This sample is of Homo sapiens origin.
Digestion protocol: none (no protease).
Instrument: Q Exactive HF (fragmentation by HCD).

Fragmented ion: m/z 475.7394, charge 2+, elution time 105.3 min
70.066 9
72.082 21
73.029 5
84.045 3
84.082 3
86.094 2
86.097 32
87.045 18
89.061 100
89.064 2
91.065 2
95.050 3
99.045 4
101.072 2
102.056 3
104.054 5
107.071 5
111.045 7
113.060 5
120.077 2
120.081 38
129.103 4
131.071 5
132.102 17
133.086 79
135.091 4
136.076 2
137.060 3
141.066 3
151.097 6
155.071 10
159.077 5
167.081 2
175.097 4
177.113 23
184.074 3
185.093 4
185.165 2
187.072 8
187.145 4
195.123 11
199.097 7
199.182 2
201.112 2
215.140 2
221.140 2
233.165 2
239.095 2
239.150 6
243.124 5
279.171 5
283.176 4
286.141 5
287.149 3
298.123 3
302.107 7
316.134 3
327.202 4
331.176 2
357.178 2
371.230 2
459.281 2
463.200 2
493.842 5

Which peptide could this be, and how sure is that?
1. GEVAPSMFL (confidence 95%)

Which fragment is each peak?
120.081 -> F immonium, 86.097 -> L/I immonium, 72.082 -> V immonium, 132.102 -> y1, 70.066 -> P immonium, 187.072 -> b2, 286.141 -> b3, 159.077 -> a2, 104.054 -> M immonium, 279.171 -> y2, 298.123 -> int PSM-H2O, 316.134 -> int PSM, 102.056 -> E immonium, 84.045 -> E-H2O immonium, 463.200 -> int PSMF, 357.178 -> b4

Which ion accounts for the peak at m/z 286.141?
Peak m/z 286.141 -> b3: the first 3 residues (GEV), charge 1+.